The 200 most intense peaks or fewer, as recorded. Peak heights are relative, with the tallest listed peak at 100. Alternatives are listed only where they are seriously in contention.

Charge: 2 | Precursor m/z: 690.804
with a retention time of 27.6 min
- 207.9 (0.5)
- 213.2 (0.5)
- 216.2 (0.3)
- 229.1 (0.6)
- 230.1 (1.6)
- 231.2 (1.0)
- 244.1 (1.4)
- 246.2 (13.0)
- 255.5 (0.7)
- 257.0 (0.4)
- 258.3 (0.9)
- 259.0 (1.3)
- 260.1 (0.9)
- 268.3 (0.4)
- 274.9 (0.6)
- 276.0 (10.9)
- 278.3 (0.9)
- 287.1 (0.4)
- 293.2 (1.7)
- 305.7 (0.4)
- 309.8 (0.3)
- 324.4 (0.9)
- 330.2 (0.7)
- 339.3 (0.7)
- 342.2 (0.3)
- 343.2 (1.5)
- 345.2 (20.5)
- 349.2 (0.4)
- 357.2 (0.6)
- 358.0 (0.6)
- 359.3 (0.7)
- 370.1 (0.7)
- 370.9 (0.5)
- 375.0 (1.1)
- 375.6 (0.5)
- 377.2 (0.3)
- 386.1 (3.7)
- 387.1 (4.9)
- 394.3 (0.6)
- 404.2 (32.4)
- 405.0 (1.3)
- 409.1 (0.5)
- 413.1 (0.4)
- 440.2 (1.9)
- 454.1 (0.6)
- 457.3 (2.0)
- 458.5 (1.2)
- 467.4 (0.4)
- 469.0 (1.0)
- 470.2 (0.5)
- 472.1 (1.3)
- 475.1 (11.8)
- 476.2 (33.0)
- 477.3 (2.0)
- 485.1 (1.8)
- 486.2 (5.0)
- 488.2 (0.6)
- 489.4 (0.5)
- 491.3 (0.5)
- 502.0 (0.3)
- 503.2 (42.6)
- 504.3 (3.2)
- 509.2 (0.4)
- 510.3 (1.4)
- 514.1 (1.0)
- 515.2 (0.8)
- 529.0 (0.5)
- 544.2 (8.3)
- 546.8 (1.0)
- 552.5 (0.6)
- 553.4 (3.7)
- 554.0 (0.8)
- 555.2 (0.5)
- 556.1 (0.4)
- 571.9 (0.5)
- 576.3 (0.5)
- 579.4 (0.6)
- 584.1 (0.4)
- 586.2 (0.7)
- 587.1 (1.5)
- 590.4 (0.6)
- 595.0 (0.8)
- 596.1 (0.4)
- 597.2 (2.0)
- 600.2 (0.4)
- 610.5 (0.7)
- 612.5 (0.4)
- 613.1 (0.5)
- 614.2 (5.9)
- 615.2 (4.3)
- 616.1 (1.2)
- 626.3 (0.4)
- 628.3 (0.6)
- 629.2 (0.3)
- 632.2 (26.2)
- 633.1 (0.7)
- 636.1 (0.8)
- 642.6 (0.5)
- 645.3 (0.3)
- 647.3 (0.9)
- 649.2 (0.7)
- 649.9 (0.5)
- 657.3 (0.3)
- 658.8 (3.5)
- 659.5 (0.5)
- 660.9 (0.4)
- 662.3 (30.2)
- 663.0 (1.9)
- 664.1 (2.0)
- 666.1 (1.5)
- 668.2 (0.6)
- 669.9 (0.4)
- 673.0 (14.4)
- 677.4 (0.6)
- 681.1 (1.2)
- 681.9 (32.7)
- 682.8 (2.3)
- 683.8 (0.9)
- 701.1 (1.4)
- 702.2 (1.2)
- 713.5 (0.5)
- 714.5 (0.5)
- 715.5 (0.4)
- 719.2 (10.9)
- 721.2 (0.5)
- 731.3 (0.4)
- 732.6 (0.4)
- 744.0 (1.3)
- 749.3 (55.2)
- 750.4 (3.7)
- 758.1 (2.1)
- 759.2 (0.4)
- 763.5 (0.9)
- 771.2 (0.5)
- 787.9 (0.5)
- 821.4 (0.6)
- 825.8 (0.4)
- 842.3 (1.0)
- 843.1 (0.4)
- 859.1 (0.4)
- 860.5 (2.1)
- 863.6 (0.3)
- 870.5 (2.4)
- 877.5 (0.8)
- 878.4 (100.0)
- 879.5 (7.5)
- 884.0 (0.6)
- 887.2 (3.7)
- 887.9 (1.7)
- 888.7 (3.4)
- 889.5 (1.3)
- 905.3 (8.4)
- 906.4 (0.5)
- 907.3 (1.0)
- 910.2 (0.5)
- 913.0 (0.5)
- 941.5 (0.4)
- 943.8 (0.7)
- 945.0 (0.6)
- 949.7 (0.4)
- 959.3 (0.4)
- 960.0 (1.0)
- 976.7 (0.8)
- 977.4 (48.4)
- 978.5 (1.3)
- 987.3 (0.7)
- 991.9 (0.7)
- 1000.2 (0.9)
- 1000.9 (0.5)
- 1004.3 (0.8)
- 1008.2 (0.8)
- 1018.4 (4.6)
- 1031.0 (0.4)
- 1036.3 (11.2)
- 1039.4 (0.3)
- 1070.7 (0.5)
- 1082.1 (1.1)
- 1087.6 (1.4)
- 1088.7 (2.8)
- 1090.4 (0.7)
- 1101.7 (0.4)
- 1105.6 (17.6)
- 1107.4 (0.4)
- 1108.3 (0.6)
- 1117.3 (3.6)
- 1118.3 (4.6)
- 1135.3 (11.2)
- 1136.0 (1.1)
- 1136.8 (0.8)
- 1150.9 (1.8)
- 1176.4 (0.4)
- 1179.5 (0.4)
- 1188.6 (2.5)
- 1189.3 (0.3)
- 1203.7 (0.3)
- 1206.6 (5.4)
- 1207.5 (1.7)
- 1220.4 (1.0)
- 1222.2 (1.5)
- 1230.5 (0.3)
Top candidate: C(+57.02)DQVESWMVAR
Confidence in the match: 99%
Close rivals: nothing close
Explained intensity: 80%
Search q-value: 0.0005
Precursor neutral mass: 1379.593 Da
Stretches of unproven order: C1-D2
Fragment matches: y2 = 246.2, y3 = 345.2, y4 = 476.2, y5 = 662.3, y6 = 749.3, y7 = 878.4, y8 = 977.4, y9 = 1105.6, y9²⁺ = 553.4, b2 = 276.0, b3 = 404.2, b4 = 503.2, b5 = 632.2, b6 = 719.2, b7 = 905.3, b8 = 1036.3, b9 = 1135.3, b10 = 1206.6, y7-H2O = 860.5, y9-H2O²⁺ = 544.2, b3-H2O = 386.1, b3-NH3 = 387.1, b4-NH3 = 486.2, b5-H2O = 614.2, b7-H2O = 887.2, b8-H2O = 1018.4, b9-H2O = 1117.3, b9-NH3 = 1118.3, b10-H2O = 1188.6, a4 = 475.1, precursor-H2O²⁺ = 681.9, b3+i = 405.0, y4+i = 477.3, b4+i = 504.3, b5+i = 633.1, y6+i = 750.4, y7+i = 879.5, b7+i = 906.4, y8+i = 978.5, b10+i = 1207.5

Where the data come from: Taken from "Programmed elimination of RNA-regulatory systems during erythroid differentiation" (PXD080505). Species in the dataset: Homo sapiens and Mus musculus. Proteins were subjected to digestion with trypsin. Fragmentation was carried out by CID. Fragments were measured at unit resolution, so match them within 0.5 m/z.